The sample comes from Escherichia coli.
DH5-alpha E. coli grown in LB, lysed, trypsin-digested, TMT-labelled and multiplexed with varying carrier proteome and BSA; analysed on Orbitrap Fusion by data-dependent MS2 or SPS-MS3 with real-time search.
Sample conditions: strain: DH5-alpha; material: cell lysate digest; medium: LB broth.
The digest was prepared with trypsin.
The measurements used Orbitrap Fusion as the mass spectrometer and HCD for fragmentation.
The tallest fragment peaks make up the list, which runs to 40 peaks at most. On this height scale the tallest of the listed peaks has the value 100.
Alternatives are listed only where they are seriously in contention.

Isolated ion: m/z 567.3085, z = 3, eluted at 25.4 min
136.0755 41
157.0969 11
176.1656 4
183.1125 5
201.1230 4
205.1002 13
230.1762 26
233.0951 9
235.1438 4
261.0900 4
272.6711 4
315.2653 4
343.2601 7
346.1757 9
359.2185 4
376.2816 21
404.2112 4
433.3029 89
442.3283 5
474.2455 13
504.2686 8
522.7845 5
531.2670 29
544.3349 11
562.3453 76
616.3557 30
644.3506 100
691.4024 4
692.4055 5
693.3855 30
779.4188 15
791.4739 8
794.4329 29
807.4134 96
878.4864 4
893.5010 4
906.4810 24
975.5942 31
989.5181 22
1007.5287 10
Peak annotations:
* 376.2816 = y1
* 433.3029 = y2
* 562.3453 = y3
* 693.3855 = y4
* 794.4329 = y5
* 893.5010 = y6
* 359.2185 = b1
* 474.2455 = b2
* 531.2670 = b3
* 644.3506 = b4
* 807.4134 = b5
* 906.4810 = b6
* 1007.5287 = b7
* 544.3349 = y3-18
* 272.6711 = y3-18(2+)
* 989.5181 = b7-18
* 616.3557 = a4
* 779.4188 = a5
* 878.4864 = a6
* 183.1125 = int VT-18
* 201.1230 = int VT
* 205.1002 = int TM-28
* 233.0951 = int TM
* 261.0900 = int ME
* 136.0755 = imm Y
Putative IDs:
- [TMT6plex]-EDGIYVTMEGK[TMT6plex] | 0.99
Formula: C69[13C]8H124N14[15N]2O24S
Calculated monoisotopic mass: 1698.8904 Da
Precursor error: +7.8 ppm
Explained intensity: 84%
Cleavages seen: 10 of 10
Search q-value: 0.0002
Protein: Dihydrolipoyl dehydrogenase (lpdA, P0A9P2)
Residues: 245-255
Organism: Escherichia coli
Precursor neutral mass: 1698.904 Da
Order taken from the database: none